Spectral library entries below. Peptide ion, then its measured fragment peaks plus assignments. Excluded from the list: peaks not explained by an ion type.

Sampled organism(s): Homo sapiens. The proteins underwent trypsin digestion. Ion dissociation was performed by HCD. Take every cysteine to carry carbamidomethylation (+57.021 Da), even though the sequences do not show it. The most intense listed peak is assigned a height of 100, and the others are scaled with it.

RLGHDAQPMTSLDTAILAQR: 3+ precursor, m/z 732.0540
175.120	8	y1
201.107	7	int. PM-CO
229.102	9	int. PM
290.156	11	b5^2+
303.180	5	y2
312.140	6	int. PMT-H2O
325.674	10	b6^2+
330.149	8	int. PMT
374.218	17	y3
389.704	59	b7^2+
438.232	29	b8^2+
464.277	5	b4
487.303	24	y4
503.753	18	b9^2+
545.272	12	b10-H2O^2+
554.275	11	b10^2+
579.303	11	b5
588.787	17	b11-H2O^2+
597.792	7	b11^2+
600.388	29	y5
650.341	20	b6
671.427	25	y6
699.878	9	y13-H2O^2+
708.884	11	y13^2+
711.847	11	b13^2+
726.056	5	p-H2O^3+
750.406	13	a7
753.365	7	b14-H2O^2+
753.869	8	b14-H2O^2+ isotope
772.474	32	y7
778.402	100	b7
788.886	9	b15-H2O^2+
797.892	5	b15^2+
798.393	7	b15^2+ isotope
869.497	5	y8-H2O
887.501	60	y8
1000.588	18	y9
1006.499	11	b9
1069.609	4	y10-H2O
1087.620	31	y10
1188.670	33	y11
1194.573	5	b11
1319.710	5	y12
1416.768	16	y13
Confidence: almost certain

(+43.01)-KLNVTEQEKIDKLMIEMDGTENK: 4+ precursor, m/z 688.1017
101.071	2	Imm-Q
102.055	4	Imm-E
104.053	7	Imm-M
129.102	100	y1-H2O
130.086	4	y1-NH3
147.113	10	y1
172.108	7	b1
173.129	36	int. VT-CO
201.123	15	int. VT
217.137	7	int. LM-CO
228.134	8	int. LN
243.135	3	int. IE
244.129	3	y2-NH3
245.131	4	int. LM
247.075	4	int. MD
257.198	2	a2
261.156	22	y2
267.182	8	b2-H2O
268.164	2	b2-NH3
285.192	9	b2
327.201	3	int. LNV
359.154	2	int. TEQ
374.175	3	int. MIE
382.208	3	b3-NH3
390.196	2	y3
399.234	2	b3
481.278	2	b4-NH3
491.245	2	y4
498.304	2	b4
548.268	19	y5
599.353	2	b5
663.295	24	y6
728.396	3	b6
794.337	32	y7
905.368	3	y8-H2O
923.380	33	y8
968.469	2	b8-NH3
1036.462	14	y9
1167.503	3	y10
Confidence: almost certain